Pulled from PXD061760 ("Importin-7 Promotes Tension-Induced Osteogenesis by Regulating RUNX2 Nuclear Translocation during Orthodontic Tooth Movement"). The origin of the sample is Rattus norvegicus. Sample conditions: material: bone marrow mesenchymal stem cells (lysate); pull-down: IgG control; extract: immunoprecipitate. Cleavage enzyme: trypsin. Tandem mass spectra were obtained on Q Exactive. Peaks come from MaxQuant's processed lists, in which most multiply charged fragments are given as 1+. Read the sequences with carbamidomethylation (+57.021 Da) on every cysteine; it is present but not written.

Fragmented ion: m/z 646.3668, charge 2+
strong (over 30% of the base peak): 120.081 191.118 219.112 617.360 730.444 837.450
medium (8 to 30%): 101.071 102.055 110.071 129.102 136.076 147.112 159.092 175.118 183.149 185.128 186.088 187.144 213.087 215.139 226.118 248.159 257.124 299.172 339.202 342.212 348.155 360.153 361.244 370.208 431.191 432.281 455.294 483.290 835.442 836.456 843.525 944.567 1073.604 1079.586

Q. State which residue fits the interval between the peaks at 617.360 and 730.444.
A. The difference is 113.084, which corresponds to leucine or isoleucine (L/I), residue mass 113.084.

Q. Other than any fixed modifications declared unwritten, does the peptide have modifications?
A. No, nothing to report.

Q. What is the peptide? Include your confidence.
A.
  AFETLLGQALTK 0.99

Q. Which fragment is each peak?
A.
101.071  immonium Q
102.055  immonium E
120.081  immonium F
129.102  y1-18
147.112  y1
185.128  internal AL
186.088  internal GQ
187.144  internal TL-28
191.118  a2
215.139  internal TL
219.112  b2
248.159  y2
257.124  internal GQA
299.172  internal LGQ
348.155  b3
361.244  y3
370.208  internal LGQA
431.191  b4-18
432.281  y4
617.360  y6
730.444  y7
843.525  y8
944.567  y9

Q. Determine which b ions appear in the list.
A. b2 and b3.

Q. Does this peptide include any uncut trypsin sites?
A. Zero.